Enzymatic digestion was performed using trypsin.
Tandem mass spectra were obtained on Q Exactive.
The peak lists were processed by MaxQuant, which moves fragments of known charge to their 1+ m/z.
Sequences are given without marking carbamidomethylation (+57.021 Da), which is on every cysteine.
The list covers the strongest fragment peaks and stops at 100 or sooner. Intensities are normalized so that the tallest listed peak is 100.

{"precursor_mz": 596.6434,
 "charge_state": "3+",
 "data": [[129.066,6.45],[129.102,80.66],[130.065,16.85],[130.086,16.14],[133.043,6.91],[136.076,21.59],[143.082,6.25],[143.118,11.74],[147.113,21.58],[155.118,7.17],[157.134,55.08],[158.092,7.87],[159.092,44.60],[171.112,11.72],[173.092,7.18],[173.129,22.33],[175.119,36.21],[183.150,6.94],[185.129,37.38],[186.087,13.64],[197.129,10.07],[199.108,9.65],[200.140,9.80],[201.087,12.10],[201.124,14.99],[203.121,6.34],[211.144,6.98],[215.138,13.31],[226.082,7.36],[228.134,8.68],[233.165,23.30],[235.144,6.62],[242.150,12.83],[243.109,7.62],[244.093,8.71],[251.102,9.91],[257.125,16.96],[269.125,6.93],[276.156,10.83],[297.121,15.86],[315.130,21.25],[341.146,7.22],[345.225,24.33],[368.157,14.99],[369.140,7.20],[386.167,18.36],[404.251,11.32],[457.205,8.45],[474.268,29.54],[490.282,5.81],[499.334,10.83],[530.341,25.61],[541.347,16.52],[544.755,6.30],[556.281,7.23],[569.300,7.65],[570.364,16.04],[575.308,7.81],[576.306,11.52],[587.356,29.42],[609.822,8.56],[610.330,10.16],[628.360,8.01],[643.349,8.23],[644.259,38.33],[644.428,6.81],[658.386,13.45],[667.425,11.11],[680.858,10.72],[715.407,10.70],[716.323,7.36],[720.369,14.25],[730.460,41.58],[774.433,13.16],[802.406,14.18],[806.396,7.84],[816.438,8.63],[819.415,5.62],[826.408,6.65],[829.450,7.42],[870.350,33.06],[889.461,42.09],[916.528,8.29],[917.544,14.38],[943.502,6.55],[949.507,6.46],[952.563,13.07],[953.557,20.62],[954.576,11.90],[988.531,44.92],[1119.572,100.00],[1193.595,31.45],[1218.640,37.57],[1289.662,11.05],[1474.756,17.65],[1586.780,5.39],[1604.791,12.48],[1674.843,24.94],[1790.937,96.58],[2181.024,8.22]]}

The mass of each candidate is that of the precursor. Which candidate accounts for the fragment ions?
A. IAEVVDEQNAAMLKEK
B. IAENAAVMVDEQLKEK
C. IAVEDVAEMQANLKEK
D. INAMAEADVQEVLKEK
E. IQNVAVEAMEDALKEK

B, that is, IAENAAVMVDEQLKEK.

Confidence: very strong
Explained peaks:
ion	m/z
y9	1119.57
y1-H2O	129.10
a2	157.13
y8	988.53
y7	889.46
y10	1218.64
b2	185.13
y15	1674.84
y1	147.11
internal AEN	315.13
internal AENA	386.17
y13	1474.76
internal NAA	257.13
y1-NH3	130.09
internal AEN-H2O	297.12
y14++	802.41
y6	774.43
internal AAV	242.15
y3	404.25
y2	276.16
y12++	680.86
y10++	609.82
y5-NH3	628.36
y14-NH3	1586.78